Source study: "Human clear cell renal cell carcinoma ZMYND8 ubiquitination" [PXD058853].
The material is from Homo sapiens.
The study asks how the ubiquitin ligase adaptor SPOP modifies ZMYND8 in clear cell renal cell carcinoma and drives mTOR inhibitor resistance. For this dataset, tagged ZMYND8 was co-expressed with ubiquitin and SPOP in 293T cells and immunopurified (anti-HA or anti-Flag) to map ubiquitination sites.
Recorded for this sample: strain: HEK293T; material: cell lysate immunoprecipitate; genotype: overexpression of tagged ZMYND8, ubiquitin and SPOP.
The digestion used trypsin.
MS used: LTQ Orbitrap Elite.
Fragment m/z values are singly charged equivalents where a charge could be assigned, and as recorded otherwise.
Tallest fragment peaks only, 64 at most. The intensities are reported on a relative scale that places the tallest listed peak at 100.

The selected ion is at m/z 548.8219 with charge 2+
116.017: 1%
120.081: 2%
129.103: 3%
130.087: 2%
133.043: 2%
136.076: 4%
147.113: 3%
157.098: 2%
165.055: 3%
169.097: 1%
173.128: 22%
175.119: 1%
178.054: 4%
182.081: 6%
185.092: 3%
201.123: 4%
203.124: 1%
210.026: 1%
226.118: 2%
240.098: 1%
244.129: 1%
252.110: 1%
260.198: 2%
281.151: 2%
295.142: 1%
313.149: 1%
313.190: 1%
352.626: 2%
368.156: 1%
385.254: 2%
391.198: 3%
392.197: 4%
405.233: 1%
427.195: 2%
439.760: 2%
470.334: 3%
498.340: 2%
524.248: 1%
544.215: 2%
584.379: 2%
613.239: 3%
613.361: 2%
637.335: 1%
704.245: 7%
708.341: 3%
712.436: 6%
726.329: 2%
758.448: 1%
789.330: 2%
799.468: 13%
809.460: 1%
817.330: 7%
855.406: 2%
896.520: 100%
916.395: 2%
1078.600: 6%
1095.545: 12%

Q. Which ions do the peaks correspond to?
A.
y1: 147.113
y2: 260.198
y4: 470.334
y5: 584.379
y6: 712.436
y7: 799.468
y8: 896.520
b2: 201.123
y1-18: 129.103
y1-17: 130.087
y8-18^2: 439.760
a2: 173.128
PS-28 internal: 157.098
PS internal: 185.092
PSQ-18 internal: 295.142
PSQ internal: 313.149
PSQN internal: 427.195
PSQNP internal: 524.248
PSQNPI internal: 637.335

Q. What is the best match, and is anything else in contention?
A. SLPSQNPILK
Certainty: 0.99
Not ruled out: n/a

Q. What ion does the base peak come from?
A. That peak, m/z 896.520, is y8: the last 8 residues (PSQNPILK), charge 1+.

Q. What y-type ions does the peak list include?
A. y1, y2, y4, y5, y6, y7 and y8.

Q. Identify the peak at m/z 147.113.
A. At m/z 147.113: y1, corresponding to the last residue (K), charge 1+.

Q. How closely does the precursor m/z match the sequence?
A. By calculation the m/z is 548.8217, which means an error of +0.4 ppm.